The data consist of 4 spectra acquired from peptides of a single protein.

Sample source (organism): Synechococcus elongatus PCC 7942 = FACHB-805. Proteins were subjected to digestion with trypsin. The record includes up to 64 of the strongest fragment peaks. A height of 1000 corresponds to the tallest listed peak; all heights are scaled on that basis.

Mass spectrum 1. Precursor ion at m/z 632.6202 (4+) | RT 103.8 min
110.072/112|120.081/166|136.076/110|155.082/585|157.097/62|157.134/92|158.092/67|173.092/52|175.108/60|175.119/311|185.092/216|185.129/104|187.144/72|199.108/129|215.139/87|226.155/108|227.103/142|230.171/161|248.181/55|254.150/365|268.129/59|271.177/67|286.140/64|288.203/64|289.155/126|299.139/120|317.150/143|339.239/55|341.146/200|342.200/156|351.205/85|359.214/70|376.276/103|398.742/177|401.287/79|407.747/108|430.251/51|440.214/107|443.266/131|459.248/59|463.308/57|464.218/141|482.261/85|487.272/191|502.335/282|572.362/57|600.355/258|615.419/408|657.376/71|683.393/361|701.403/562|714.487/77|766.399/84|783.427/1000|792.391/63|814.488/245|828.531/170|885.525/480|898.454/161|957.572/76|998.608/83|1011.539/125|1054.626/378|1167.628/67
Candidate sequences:
- [TMT6plex]-EAGLTLAIATTTTPENVLTLLR (confidence 0.99)
Fragment matches:
110.072/112 unknown|120.081/166 unknown|136.076/110 unknown|155.082/585 internal-AT-H2O|157.097/62 unknown|157.134/92 internal-LA-CO|158.092/67 y1-NH3|173.092/52 internal-AT|175.108/60 unknown|175.119/311 y1|185.092/216 unknown|185.129/104 internal-LA|187.144/72 internal-LT-CO|199.108/129 internal-TP|215.139/87 internal-LT|226.155/108 unknown|227.103/142 internal-PE|230.171/161 tag ion|248.181/55 unknown|254.150/365 unknown|268.129/59 unknown|271.177/67 y2-NH3|286.140/64 unknown|288.203/64 y2|289.155/126 unknown|299.139/120 unknown|317.150/143 unknown|339.239/55 unknown|341.146/200 internal-PEN|342.200/156 unknown|351.205/85 unknown|359.214/70 b1|376.276/103 unknown|398.742/177 unknown|401.287/79 y3|407.747/108 unknown|430.251/51 b2|440.214/107 internal-PENV|443.266/131 unknown|459.248/59 unknown|463.308/57 unknown|464.218/141 unknown|482.261/85 unknown|487.272/191 b3|502.335/282 y4|572.362/57 a4|600.355/258 b4|615.419/408 y5|657.376/71 unknown|683.393/361 b5-H2O|701.403/562 b5|714.487/77 y6|766.399/84 unknown|783.427/1000 unknown|792.391/63 unknown|814.488/245 b6|828.531/170 y7|885.525/480 b7|898.454/161 unknown|957.572/76 y8|998.608/83 b8|1011.539/125 unknown|1054.626/378 y9|1167.628/67 unknown

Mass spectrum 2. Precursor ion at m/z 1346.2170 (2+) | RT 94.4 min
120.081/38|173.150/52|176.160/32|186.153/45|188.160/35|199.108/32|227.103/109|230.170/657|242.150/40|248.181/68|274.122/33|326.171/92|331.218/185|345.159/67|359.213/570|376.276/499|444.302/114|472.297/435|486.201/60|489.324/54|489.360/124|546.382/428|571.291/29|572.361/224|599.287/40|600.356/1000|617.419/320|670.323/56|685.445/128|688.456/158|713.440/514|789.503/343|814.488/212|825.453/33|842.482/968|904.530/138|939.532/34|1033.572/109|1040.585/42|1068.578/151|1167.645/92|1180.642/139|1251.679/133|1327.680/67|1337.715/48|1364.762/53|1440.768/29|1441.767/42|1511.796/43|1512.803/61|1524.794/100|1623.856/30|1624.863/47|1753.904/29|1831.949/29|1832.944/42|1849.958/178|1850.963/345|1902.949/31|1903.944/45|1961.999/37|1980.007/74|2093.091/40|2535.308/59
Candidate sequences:
- [TMT6plex]-ELQLEPEVC[Carbamidomethyl]LAFEDTAAGLK[TMT6plex] (confidence 0.99)
Fragment matches:
120.081/38 F immonium|173.150/52 unknown|176.160/32 unknown|186.153/45 unknown|188.160/35 unknown|199.108/32 internal-EP-CO|227.103/109 internal-EP|230.170/657 tag ion|242.150/40 internal-LQ|248.181/68 unknown|274.122/33 internal-C[Carbamidomethyl]L|326.171/92 internal-PEV|331.218/185 a1|345.159/67 internal-C[Carbamidomethyl]LA|359.213/570 b1|376.276/499 y1|444.302/114 a2|472.297/435 b2|486.201/60 internal-PEVC[Carbamidomethyl]|489.324/54 unknown|489.360/124 y2|546.382/428 y3|571.291/29 unknown|572.361/224 a3|599.287/40 internal-PEVC[Carbamidomethyl]L|600.356/1000 b3|617.419/320 y4|670.323/56 internal-PEVC[Carbamidomethyl]LA|685.445/128 a4|688.456/158 y5|713.440/514 b4|789.503/343 y6|814.488/212 a5|825.453/33 b5-NH3|842.482/968 b5|904.530/138 y7|939.532/34 b6|1033.572/109 y8|1040.585/42 a7|1068.578/151 b7|1167.645/92 b8|1180.642/139 y9|1251.679/133 y10|1327.680/67 b9|1337.715/48 p-NH3++|1364.762/53 y11|1440.768/29 b10|1441.767/42 b10 isotope|1511.796/43 b11|1512.803/61 b11 isotope|1524.794/100 y12|1623.856/30 y13|1624.863/47 y13 isotope|1753.904/29 unknown|1831.949/29 y15-H2O|1832.944/42 y15-NH3|1849.958/178 y15|1850.963/345 y15 isotope|1902.949/31 b14|1903.944/45 b14 isotope|1961.999/37 unknown|1980.007/74 unknown|2093.091/40 unknown|2535.308/59 unknown

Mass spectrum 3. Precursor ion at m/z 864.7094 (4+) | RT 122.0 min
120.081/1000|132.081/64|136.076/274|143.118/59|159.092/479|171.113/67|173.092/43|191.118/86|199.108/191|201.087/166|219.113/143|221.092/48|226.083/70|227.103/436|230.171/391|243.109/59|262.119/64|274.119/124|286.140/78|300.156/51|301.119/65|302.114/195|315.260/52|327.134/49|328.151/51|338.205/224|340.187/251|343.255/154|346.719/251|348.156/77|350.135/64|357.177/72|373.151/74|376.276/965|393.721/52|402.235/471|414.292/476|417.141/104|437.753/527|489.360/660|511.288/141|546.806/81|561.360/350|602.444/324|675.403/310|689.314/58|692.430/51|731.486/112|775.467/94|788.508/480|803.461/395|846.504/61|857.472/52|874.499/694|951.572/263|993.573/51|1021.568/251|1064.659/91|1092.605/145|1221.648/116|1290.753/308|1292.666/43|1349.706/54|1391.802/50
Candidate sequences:
- [TMT6plex]-IAFNQAFAEAGLDWDWTPELYGELLK[TMT6plex] (confidence 0.99)
Fragment matches:
120.081/1000 F immonium|132.081/64 unknown|136.076/274 Y immonium|143.118/59 internal-GL-CO|159.092/479 W immonium|171.113/67 internal-GL|173.092/43 internal-AE-CO|191.118/86 internal-AF-CO|199.108/191 internal-TP|201.087/166 internal-AE|219.113/143 internal-AF|221.092/48 internal-YG|226.083/70 unknown|227.103/436 internal-PE|230.171/391 tag ion|243.109/59 internal-NQ|262.119/64 internal-FN|274.119/124 internal-DW-CO|286.140/78 internal-GLD|300.156/51 internal-GEL|301.119/65 unknown|302.114/195 internal-DW|315.260/52 a1|327.134/49 unknown|328.151/51 internal-TPE|338.205/224 unknown|340.187/251 internal-PEL|343.255/154 b1|346.719/251 unknown|348.156/77 internal-FAE|350.135/64 internal-YGE|357.177/72 internal-AGLD|373.151/74 unknown|376.276/965 y1|393.721/52 unknown|402.235/471 unknown|414.292/476 b2|417.141/104 internal-DWD|437.753/527 unknown|489.360/660 y2|511.288/141 unknown|546.806/81 unknown|561.360/350 b3|602.444/324 y3|675.403/310 b4|689.314/58 internal-PELYGE|692.430/51 unknown|731.486/112 y4|775.467/94 a5|788.508/480 y5|803.461/395 b5|846.504/61 a6|857.472/52 b6-NH3|874.499/694 b6|951.572/263 y6|993.573/51 a7|1021.568/251 b7|1064.659/91 y7|1092.605/145 b8|1221.648/116 b9|1290.753/308 y9|1292.666/43 unknown|1349.706/54 b11|1391.802/50 y10

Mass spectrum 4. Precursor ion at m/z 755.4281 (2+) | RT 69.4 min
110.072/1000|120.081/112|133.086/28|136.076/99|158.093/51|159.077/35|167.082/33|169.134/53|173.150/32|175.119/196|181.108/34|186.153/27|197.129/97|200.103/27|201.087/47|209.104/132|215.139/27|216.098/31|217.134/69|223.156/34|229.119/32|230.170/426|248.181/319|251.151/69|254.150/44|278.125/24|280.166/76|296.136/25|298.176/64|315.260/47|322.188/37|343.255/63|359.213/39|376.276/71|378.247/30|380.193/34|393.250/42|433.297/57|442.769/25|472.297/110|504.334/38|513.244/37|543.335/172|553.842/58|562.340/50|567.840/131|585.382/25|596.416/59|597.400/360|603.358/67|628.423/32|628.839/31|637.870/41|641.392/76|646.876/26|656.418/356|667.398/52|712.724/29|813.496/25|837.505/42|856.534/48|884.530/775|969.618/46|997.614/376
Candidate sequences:
- [TMT6plex]-LEALVELHASQA (confidence 0.99)
Fragment matches:
110.072/1000 H immonium|120.081/112 unknown|133.086/28 unknown|136.076/99 unknown|158.093/51 unknown|159.077/35 internal-AS|167.082/33 unknown|169.134/53 unknown|173.150/32 unknown|175.119/196 unknown|181.108/34 internal-HA-CO|186.153/27 unknown|197.129/97 unknown|200.103/27 y2-H2O|201.087/47 y2-NH3|209.104/132 internal-HA|215.139/27 unknown|216.098/31 internal-SQ|217.134/69 unknown|223.156/34 internal-LH-CO|229.119/32 internal-VE|230.170/426 tag ion|248.181/319 unknown|251.151/69 internal-LH|254.150/44 unknown|278.125/24 internal-HAS-H2O|280.166/76 unknown|296.136/25 internal-HAS|298.176/64 unknown|315.260/47 a1|322.188/37 internal-LHA|343.255/63 b1|359.213/39 unknown|376.276/71 unknown|378.247/30 unknown|380.193/34 internal-ELH|393.250/42 unknown|433.297/57 unknown|442.769/25 unknown|472.297/110 b2|504.334/38 unknown|513.244/37 y5|543.335/172 b3|553.842/58 unknown|562.340/50 unknown|567.840/131 b8++|585.382/25 unknown|596.416/59 unknown|597.400/360 unknown|603.358/67 b9++|628.423/32 a4|628.839/31 unknown|637.870/41 b10-H2O++|641.392/76 unknown|646.876/26 b10++|656.418/356 b4|667.398/52 unknown|712.724/29 unknown|813.496/25 unknown|837.505/42 unknown|856.534/48 a6|884.530/775 b6|969.618/46 a7|997.614/376 b7

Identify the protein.
HAD-superfamily hydrolase subfamily IA, variant 3 (Synpcc7942_1885, Q31M04).

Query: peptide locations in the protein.
IAFNQAFAEAGLDWDWTPELYGELLK (25-50), EAGLTLAIATTTTPENVLTLLR (114-135), ELQLEPEVCLAFEDTAAGLK (171-190), LEALVELHASQA (244-255).

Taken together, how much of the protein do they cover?
The covered part amounts to 80 of 255 residues (31%).